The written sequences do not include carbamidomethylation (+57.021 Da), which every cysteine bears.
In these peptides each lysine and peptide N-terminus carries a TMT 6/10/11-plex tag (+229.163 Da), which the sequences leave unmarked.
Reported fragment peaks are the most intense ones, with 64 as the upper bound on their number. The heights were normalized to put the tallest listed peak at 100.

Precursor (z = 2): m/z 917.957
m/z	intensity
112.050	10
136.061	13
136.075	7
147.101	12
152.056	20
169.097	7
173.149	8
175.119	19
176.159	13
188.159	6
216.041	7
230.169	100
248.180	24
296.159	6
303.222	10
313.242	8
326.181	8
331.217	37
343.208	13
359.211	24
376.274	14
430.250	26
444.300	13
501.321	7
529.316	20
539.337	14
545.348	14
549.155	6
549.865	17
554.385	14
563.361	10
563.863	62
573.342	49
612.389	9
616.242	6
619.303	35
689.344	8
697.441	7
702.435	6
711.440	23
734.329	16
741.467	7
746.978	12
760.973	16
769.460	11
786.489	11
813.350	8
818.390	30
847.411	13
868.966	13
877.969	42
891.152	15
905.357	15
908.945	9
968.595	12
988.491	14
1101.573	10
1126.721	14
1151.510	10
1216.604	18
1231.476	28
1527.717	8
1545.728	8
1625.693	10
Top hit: EAVCEVALDY(ph)K
Assignment confidence: 99%
Next best: none found
Chemical formula: C72[13C]8H130N15[15N]2O27PS; Bonds covered: 9 of 10; Source protein: Spectrin beta chain, non-erythrocytic 1 (SPTBN1, Q01082); Protein's organism: Homo sapiens; Measured neutral mass: 1833.899 Da; Order taken from the database: V6-A7
Peak labels:
y1 +K: 376.274
y2 +Y(ph): 619.303
y3 +D: 734.329
y4 +L: 847.411
b1 +E: 359.211
b2 +A: 430.250
b3 +V: 529.316
b4 +C: 689.344
b5 +E: 818.390
b7 +VA: 988.491
b8 +L: 1101.573
b9 +D: 1216.604
a1: 331.217
a3: 501.321
p-H3PO4²⁺: 868.966
p-H2O²⁺: 908.945
immonium Y: 136.075
immonium Y(ph): 216.041
tag ion: 230.169

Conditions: Organism(s): Homo sapiens. Sample conditions: strain: patient-derived xenograft line GBM12; material: glioblastoma xenograft tumour tissue; health: glioblastoma; method: TMT5plex labelling. For digestion, trypsin was used. MS2 fragmentation method: HCD.